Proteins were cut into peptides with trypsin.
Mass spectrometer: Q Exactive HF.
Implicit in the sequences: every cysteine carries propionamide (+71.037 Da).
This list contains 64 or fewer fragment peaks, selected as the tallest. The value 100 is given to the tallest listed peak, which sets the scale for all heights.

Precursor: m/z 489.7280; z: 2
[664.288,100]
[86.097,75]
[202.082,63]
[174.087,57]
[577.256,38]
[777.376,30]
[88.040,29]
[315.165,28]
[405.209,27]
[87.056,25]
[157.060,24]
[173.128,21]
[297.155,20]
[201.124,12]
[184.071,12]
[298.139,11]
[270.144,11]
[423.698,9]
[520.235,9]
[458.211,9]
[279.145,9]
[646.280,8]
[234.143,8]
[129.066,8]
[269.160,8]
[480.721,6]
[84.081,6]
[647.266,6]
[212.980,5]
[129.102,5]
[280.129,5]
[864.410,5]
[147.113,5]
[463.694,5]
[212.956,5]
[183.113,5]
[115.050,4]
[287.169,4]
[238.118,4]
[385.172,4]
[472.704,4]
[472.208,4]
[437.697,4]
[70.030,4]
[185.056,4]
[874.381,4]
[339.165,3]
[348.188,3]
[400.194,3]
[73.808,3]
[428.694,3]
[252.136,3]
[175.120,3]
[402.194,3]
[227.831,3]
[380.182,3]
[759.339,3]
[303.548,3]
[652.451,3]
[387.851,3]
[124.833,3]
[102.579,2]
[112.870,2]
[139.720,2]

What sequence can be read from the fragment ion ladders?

Neutral precursor mass: 977.441 Da, from m/z 489.7280 at charge 2+.

From a start of water plus a proton (19.018), the y ions read from the C-terminal end:
y1 147.113: +128.095 = K
y2 234.143: +87.030 = S
y3 348.188: +114.045 = N
y4 405.209: +57.021 = G
y5 520.235: +115.026 = D
y6 577.256: +57.021 = G
y7 664.288: +87.032 = S
y8 777.376: +113.088 = L/I
y9 864.410: +87.034 = S
Subtract the last y ion from the whole peptide (MH+): 114.04 = N

b series from the N-terminal end, starting value H+ (1.007):
b2 202.082: +201.075 = a mass that would fit N + S
b3 315.165: +113.083 = L/I
b4 402.194: +87.029 = S

NSLSGDGNSK is the matched peptide, and its calculated mass is 977.441 Da. Telling L from I takes more than these masses.

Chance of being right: 0.99
Marked peaks: 84.081 [imm(K-NH3)]; 86.097 [imm(L/I)]; 87.056 [a1]; 88.040 [imm(D)]; 129.102 [y1-H2O]; 147.113 [y1]; 173.128 [internal-SL-CO]; 174.087 [a2]; 183.113 [internal-SL-H2O]; 184.071 [b2-H2O]; 185.056 [b2-NH3]; 201.124 [internal-SL]; 202.082 [b2]; 234.143 [y2]; 280.129 [y6-H2O^2+]; 287.169 [a3]; 297.155 [b3-H2O]; 298.139 [b3-NH3]; 315.165 [b3]; 348.188 [y3]; 380.182 [y8-H2O^2+]; 385.172 [b4-NH3]; 402.194 [b4]; 405.209 [y4]; 423.698 [y9-H2O^2+]; 480.721 [parent-H2O^2+]; 520.235 [y5]; 577.256 [y6]; 646.280 [y7-H2O]; 647.266 [y7-NH3]; 664.288 [y7]; 777.376 [y8]; 864.410 [y9]